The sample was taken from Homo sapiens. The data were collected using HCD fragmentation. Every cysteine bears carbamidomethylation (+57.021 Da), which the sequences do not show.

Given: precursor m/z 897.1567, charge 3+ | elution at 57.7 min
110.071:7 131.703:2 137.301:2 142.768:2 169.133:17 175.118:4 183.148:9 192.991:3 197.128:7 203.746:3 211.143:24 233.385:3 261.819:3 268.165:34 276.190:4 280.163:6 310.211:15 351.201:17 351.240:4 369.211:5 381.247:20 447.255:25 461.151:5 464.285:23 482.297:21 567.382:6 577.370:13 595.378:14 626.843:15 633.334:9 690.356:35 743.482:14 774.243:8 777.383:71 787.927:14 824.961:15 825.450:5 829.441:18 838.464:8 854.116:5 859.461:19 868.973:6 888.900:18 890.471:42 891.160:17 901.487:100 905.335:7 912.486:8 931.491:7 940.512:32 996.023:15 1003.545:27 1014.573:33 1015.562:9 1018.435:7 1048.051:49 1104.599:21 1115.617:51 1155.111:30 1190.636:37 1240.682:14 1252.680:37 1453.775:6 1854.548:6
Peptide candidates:
* IPVATLSQGSSPVTVHTLPSGPQLFR (confident)
Modified residues: none
Chemical formula: C121H197N33O36
Theoretical neutral mass: 2688.4599 Da
Precursor error: -4.3 ppm
Bond coverage: 13 of 25
Observed mass: 2688.448 Da
Residues the ladder does not order: I1-P2, S7-Q8, G9-S11, P12-V15, P19-G21, P22-F25
Peak annotations:
m/z 175.118: y1
m/z 901.487: y8
m/z 1014.573: y9
m/z 1115.617: y10
m/z 1252.680: y11
m/z 626.843: y11++
m/z 824.961: y15++
m/z 940.512: y18++
m/z 1048.051: y20++
m/z 1104.599: y21++
m/z 1155.111: y22++
m/z 1190.636: y23++
m/z 211.143: b2
m/z 310.211: b3
m/z 381.247: b4
m/z 482.297: b5
m/z 595.378: b6
m/z 787.927: b16++
m/z 838.464: b17++
m/z 1015.562: b21++
m/z 859.461: y16-H2O++
m/z 931.491: y18-H2O++
m/z 996.023: y19-NH3++
m/z 464.285: b5-H2O
m/z 577.370: b6-H2O
m/z 829.441: b17-H2O++
m/z 183.148: a2
m/z 567.382: a6
m/z 891.160: precursor-H2O+++
m/z 169.133: int(PV-CO)
m/z 197.128: int(PV)
m/z 268.165: int(PVA)
m/z 369.211: int(PVAT)
m/z 110.071: immonium H